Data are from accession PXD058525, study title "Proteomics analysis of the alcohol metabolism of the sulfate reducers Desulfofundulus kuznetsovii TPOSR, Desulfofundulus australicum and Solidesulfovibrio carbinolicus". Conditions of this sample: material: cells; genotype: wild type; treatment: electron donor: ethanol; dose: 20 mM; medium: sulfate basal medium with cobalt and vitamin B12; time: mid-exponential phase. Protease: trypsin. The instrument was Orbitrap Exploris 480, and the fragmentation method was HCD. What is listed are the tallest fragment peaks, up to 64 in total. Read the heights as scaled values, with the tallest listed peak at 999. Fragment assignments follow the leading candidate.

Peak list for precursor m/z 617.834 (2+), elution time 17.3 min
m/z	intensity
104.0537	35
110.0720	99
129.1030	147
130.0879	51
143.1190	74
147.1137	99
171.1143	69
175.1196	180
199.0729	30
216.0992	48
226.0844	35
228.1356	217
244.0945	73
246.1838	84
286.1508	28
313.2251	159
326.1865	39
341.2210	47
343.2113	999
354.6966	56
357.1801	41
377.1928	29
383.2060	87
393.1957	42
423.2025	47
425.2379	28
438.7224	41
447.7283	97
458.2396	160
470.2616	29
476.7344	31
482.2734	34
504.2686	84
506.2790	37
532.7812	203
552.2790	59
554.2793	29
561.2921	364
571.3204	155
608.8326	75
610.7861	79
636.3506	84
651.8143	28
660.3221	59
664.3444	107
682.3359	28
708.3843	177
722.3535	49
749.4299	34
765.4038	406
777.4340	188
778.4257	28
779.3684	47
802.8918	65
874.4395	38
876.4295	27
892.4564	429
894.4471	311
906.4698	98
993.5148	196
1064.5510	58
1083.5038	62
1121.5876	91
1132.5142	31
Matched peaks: 343.21 -> y3, 892.46 -> b9, 765.40 -> y7, 561.29 -> y11²⁺, 894.45 -> y8, 228.14 -> b3, 532.78 -> y10²⁺, 777.43 -> b8, 175.12 -> y1, 708.38 -> y6, 458.24 -> y4, 313.23 -> a4, 571.32 -> y5, 664.34 -> b7, 110.07 -> Imm-H, 447.73 -> y8²⁺, 1121.59 -> y11, 383.21 -> y7²⁺, 636.35 -> a7, 504.27 -> y9²⁺, 608.83 -> parent-H2O²⁺, 143.12 -> a2, 171.11 -> b2, 1064.55 -> y10, 354.70 -> y6²⁺, 341.22 -> b4, 423.20 -> int GHLD, 438.72 -> y8-H2O²⁺, 357.18 -> int GGLE, 326.19 -> y3-NH3, 874.44 -> b9-H2O, 749.43 -> a8, 470.26 -> b5, 876.43 -> y8-H2O
Suggested sequence: LGGLEGHLDPAR 0.99
Theoretical neutral mass: 1233.6466 Da | Explained intensity: 76% | Bonds covered: 10 of 11 | Protein match: Phosphoesterase (C3Y92_06325, A0A4P6HJ52) | Residues: 92-103 | Neutral mass: 1233.653 Da | Residues whose order the peaks leave open: P10-A11